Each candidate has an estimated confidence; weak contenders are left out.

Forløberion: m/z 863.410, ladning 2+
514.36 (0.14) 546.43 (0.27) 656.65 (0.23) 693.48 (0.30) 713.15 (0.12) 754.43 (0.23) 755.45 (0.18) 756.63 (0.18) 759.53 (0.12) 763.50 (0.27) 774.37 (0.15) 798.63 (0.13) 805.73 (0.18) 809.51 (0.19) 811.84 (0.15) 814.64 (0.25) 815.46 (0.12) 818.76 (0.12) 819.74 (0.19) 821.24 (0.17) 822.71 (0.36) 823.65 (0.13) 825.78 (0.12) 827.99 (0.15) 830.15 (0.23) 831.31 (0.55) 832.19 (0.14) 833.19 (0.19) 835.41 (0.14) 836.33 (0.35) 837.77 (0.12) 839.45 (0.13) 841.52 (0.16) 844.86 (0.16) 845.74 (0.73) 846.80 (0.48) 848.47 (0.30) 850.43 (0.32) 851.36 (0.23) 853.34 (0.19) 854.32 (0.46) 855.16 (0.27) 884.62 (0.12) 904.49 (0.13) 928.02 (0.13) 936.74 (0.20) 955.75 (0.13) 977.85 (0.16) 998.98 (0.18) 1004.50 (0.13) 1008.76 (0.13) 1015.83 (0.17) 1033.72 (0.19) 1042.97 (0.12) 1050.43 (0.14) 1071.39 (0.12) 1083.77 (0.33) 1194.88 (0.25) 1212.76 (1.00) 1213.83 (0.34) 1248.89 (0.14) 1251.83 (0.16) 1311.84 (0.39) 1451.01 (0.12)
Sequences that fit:
* LSTLVEM(ox)NEFADNAR | 0.99
Chemical formula: C72H116N20O27S | Calculated mass: 1724.8039 Da | Matched intensity: 34% | Residues whose order the peaks leave open: L1-T3, D12-R15
Explained peaks:
514.36,b5
546.43,y5
656.65,y11^2
693.48,y6
713.15,y12^2
822.71,y7
823.65,y7 M+1
854.32,parent-H2O^2
904.49,b8
936.74,y8
1015.83,b9-H2O
1033.72,b9
1083.77,y9
1212.76,y10
1213.83,y10 M+1
1251.83,b11
1311.84,y11

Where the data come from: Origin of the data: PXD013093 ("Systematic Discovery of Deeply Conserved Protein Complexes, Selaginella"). Biological source: Selaginella moellendorffii. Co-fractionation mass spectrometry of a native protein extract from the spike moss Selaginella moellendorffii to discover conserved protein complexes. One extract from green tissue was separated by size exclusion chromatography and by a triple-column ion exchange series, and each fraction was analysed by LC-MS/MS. Sample conditions: run type: fraction series; material: green tissue; extract: native protein extract, size exclusion chromatography; fraction: SEC fraction 04. Digestion: trypsin. Data were collected on Orbitrap Fusion Lumos. Low-resolution MS/MS; allow 0.5 m/z on fragment masses.